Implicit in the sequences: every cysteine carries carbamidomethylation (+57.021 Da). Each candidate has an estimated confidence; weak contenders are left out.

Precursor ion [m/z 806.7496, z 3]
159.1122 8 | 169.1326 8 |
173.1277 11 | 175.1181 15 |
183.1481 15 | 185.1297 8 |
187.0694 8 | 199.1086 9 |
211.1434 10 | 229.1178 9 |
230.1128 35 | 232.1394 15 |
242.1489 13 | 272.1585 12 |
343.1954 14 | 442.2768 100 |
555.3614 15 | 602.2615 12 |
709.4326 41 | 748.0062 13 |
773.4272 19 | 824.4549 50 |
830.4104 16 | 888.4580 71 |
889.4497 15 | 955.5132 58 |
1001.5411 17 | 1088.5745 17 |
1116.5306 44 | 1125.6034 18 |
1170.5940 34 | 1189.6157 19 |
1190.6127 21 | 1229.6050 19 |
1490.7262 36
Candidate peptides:
* KSVCEP[+15.9949]LQTGITSIDAM[+15.9949]IPIGR 0.35
* KSVCEP[+15.9949]IQTGITSIDAM[+15.9949]IPIGR 0.35
The I/L forms fit the peaks equally well.
Peak annotations (first sequence): 175.12 [y1], 183.15 [internal IP-28], 187.07 [internal DA], 199.11 [b2-17], 211.14 [internal IP], 229.12 [b4-18^2], 230.11 [internal QT], 232.14 [y2], 242.15 [internal LQ], 272.16 [internal TGI], 343.20 [internal LQT], 442.28 [y4], 555.36 [y5], 709.43 [y7-64], 773.43 [y7], 824.45 [y8-64], 830.41 [b7], 888.46 [y8], 1001.54 [y9], 1088.57 [y10], 1116.53 [b10], 1189.62 [y11], 1190.61 [y11+i], 1229.61 [b11]

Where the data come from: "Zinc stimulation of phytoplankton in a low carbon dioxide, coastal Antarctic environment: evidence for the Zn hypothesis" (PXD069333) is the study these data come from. Shipboard incubation experiments with natural coastal Antarctic phytoplankton communities tested whether zinc, iron and vitamin B12 limit growth. Seawater was amended with iron, zinc, B12, combinations, or the iron chelator desferrioxamine B, and the biomass was analysed by metaproteomics to detect zinc and iron stress proteins. Sample conditions: organism: marine phytoplankton community (marine metagenome); material: seawater particulate biomass on GFF filter; setting: coastal Antarctic surface ocean, shipboard incubation; treatment: unamended control. The digest was prepared with trypsin. The measurements were made on Orbitrap Fusion.